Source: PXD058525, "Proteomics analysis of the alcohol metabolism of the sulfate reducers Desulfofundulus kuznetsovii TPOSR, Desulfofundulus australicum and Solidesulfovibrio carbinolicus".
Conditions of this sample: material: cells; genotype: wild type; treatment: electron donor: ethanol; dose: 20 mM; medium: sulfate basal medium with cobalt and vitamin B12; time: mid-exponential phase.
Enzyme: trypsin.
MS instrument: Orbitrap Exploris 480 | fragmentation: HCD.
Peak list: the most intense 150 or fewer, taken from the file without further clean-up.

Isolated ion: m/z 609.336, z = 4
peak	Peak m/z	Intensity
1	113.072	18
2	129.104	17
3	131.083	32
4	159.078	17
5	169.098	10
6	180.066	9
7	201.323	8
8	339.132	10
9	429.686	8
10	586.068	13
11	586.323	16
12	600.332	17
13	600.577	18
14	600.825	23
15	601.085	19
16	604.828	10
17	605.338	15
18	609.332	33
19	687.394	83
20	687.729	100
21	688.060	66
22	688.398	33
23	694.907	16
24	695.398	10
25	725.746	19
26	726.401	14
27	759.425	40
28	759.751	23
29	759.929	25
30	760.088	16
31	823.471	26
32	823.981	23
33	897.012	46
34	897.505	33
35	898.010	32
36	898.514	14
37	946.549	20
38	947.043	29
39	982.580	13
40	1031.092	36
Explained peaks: 694.907 is y11^2, 759.425 is y12^2 +E, 823.471 is y13^2 +K, 897.012 is y14^2 +F, 946.549 is y15^2 +V, 687.394 is y17^3 +PA, 725.746 is y18^3 +D, 159.078 is b2 +GT, 131.083 is a2, 604.828 is p-H2O^4, 609.332 is p^4, 169.098 is int PA, 687.729 is y17^3 13C, 688.060 is y17^3 13C2, 688.398 is y17^3 13C3, 759.929 is y12^2 13C, 947.043 is y15^2 13C
Sequences that fit:
1) GTTDPAVFKEILREELAEIFR (confidence 90%)
PTMs: none
Molecular formula: C110H176N28O34
Explained intensity: 60%
Bond coverage: 8 of 20
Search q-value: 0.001
Protein: Signal recognition particle receptor FtsY (ftsY, A0A4P6HQR4)
Observed mass: 2433.315 Da